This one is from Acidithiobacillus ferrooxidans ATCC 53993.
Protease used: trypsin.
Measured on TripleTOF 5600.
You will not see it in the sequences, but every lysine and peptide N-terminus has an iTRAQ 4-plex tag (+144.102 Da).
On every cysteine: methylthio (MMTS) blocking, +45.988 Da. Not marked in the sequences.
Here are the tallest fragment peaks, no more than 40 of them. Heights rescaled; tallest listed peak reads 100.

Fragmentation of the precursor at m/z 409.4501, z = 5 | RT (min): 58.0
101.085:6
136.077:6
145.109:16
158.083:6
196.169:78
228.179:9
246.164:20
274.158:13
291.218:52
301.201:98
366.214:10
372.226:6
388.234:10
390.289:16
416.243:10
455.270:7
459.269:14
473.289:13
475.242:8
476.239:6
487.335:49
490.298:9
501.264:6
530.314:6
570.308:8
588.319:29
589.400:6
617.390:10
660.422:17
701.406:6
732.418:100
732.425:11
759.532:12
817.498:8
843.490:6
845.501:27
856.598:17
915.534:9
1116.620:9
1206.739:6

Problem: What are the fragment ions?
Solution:
291.218	y1+ +K
390.289	y2+ +V
487.335	y3+ +P
759.532	y4+ +K
856.598	y5+ +P
274.158	b1+ +E
617.390	b3+ +AK
732.418	b4+ +D
845.501	b5+ +L
530.314	b7++ +VD
1116.620	b8+ +G
589.400	a3+
459.269	int AKD
145.109	cleaved tag

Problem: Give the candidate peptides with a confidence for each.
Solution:
1) EAKDLVDGAPKPVK (0.99)